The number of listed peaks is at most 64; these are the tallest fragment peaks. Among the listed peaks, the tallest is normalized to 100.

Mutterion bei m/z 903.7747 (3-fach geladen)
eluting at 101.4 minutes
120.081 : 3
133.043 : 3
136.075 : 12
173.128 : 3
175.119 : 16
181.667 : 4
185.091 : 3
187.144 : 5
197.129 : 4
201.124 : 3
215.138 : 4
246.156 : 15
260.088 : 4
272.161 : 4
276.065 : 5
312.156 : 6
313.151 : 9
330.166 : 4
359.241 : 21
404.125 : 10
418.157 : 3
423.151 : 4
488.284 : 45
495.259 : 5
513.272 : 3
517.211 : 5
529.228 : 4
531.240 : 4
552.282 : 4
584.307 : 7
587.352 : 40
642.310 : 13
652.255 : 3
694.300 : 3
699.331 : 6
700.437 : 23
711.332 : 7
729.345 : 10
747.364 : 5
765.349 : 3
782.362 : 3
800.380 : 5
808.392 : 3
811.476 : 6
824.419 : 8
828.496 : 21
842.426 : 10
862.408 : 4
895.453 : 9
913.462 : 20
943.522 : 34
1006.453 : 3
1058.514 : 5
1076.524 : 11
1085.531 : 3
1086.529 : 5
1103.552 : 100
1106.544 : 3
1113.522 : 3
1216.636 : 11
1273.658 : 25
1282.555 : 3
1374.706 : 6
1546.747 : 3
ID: ITDPSGASLAYSGDTGIC[Carbamidomethyl]DQLVELAR
Confidence in the match: almost certain, 99%
Close rivals: n/a
Calculated monoisotopic mass: 2708.2963 Da | Error: +2.2 ppm | Protein: Uncharacterized protein Rv1339 (Rv1339, P9WGC1) | Location: 167-192
Peak identities:
133.043 → immonium C(cam)
136.075 → immonium Y
173.128 → int(SL-CO)
175.119 → y1
185.091 → int(PS)
187.144 → a2
197.129 → b2-H2O
201.124 → int(SL)
215.138 → b2
246.156 → y2
260.088 → int(SGD)
272.161 → int(ASL)
276.065 → int(C[Carbamidomethyl]D)
312.156 → b3-H2O
313.151 → int(PSGA)
330.166 → b3
359.241 → y3
404.125 → int(C[Carbamidomethyl]DQ)
423.151 → int(YSGD)
488.284 → y4
517.211 → int(IC[Carbamidomethyl]DQ)
552.282 → y9²⁺
587.352 → y5
642.310 → b7
700.437 → y6
711.332 → b8-H2O
729.345 → b8
808.392 → y15-H2O²⁺
824.419 → b9-H2O
828.496 → y7
842.426 → b9
895.453 → b10-H2O
913.462 → b10
943.522 → y8
1058.514 → b11-H2O
1076.524 → b11
1086.529 → y9-NH3
1103.552 → y9
1216.636 → y10
1273.658 → y11
1374.706 → y12
1546.747 → y14

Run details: Species sampled: Mycobacterium tuberculosis H37Rv. The digestion used trypsin. Which instrument? Orbitrap Eclipse.